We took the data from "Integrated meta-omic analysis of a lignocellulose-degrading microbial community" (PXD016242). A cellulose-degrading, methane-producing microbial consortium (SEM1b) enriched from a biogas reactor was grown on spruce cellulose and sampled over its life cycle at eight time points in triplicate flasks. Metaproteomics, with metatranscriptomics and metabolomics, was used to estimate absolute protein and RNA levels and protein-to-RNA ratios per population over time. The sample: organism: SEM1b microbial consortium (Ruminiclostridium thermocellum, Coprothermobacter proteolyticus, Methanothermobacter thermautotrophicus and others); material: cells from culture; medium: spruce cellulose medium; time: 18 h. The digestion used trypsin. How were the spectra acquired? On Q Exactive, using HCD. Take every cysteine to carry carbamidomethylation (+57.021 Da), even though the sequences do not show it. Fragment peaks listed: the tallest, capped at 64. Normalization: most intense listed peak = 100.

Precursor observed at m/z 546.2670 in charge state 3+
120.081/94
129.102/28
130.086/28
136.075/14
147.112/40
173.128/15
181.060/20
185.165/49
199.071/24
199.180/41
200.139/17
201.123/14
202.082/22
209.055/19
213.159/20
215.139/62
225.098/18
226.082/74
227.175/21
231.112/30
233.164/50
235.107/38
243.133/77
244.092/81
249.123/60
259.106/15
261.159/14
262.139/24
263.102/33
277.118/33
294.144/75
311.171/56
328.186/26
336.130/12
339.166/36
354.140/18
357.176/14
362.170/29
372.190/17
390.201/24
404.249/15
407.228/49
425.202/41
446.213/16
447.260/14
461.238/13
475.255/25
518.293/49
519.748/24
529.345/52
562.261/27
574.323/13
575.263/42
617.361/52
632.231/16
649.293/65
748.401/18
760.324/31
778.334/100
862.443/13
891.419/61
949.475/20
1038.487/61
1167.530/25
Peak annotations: y1 +K = 147.112 | y2 +D = 262.139 | y3 +Y = 425.202 | y4 +H = 562.261 | y5 +S = 649.293 | y6 +E = 778.334 | y7 +I = 891.419 | y7²⁺ = 446.213 | y8 +F = 1038.487 | y8²⁺ = 519.748 | y9 +E = 1167.530 | b2 +EN = 244.092 | b3 +I = 357.176 | y1-H2O = 129.102 | y1-NH3 = 130.086 | y6-H2O = 760.324 | y9-H2O²⁺ = 575.263 | b2-H2O = 226.082 | b3-H2O = 339.166 | int(II-CO) = 199.180 | int(IE-CO) = 215.139 | int(SH) = 225.098 | int(II) = 227.175 | int(FI-CO) = 233.164 | int(IE) = 243.133 | int(EF-CO) = 249.123 | int(EF-H2O) = 259.106 | int(FI) = 261.159 | int(EF) = 277.118 | int(ESH-H2O) = 336.130 | int(ESH) = 354.140 | int(IEF-H2O) = 372.190 | int(IEF) = 390.201 | imm F = 120.081 | imm Y = 136.075
Leading candidate: ENIIEFIESHYDK
Conf.: very high, 99%
Modified residues: none
Share of listed intensity explained: 62%
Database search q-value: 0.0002
Organism: Acetivibrio thermocellus
Order not shown by the fragments: E1-N2